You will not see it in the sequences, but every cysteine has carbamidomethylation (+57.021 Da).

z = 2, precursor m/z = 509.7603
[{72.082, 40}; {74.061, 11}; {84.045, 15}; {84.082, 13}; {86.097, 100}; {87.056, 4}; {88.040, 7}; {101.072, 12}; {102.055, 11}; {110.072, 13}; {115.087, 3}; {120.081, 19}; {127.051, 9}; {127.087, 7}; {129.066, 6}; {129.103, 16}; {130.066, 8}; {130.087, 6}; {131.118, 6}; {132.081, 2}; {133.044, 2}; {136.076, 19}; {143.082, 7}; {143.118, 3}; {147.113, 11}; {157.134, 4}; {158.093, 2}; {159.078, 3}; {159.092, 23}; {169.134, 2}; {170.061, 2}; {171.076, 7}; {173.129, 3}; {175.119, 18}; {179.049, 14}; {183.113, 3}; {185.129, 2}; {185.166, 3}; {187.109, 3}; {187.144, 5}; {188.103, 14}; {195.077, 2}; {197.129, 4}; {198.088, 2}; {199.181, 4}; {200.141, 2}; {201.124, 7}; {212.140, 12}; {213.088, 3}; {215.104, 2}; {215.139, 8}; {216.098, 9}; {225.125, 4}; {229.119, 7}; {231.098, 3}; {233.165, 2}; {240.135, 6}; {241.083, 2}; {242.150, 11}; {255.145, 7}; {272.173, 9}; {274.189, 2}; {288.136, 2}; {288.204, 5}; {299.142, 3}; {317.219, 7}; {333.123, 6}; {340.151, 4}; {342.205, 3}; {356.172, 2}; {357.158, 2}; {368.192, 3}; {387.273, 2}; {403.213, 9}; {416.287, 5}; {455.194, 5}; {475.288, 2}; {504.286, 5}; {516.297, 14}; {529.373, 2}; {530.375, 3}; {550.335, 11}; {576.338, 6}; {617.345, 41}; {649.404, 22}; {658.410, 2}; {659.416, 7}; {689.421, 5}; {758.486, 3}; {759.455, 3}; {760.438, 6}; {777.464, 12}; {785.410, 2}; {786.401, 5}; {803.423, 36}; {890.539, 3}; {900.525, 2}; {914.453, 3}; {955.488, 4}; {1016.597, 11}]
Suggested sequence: NTWTLMPR
Chance of being right: 99%
Monoisotopic mass: 1017.5066 Da
Mass error: -0.5 ppm
Share of listed intensity explained: 37%
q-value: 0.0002
Assigned peaks: 74.061 is imm. T | 86.097 is imm. L/I | 87.056 is a1 | 158.093 is y1-NH3 | 159.092 is imm. W | 175.119 is y1 | 188.103 is a2 | 198.088 is b2-H2O | 216.098 is b2 | 255.145 is y2-NH3 | 272.173 is y2 | 403.213 is y3 | 516.297 is y4 | 617.345 is y5 | 785.410 is y6-H2O | 786.401 is y6-NH3 | 803.423 is y6

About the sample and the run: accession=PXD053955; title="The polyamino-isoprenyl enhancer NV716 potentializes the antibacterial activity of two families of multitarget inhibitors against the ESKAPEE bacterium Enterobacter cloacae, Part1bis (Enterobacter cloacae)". The analysed material came from Enterobacter cloacae. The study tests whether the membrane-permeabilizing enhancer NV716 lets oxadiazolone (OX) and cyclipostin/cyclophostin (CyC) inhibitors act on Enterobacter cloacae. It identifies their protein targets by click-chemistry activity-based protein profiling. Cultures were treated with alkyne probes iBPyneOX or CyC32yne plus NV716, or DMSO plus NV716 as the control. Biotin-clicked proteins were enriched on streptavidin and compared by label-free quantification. The sample: strain: ATCC 23355; material: cell lysate; extract: streptavidin enrichment of click-labelled proteins. The protease here was trypsin. Acquisition instrument: Q Exactive Plus. Processing: isotope clusters collapsed and converted to charge 1; other peaks left as measured.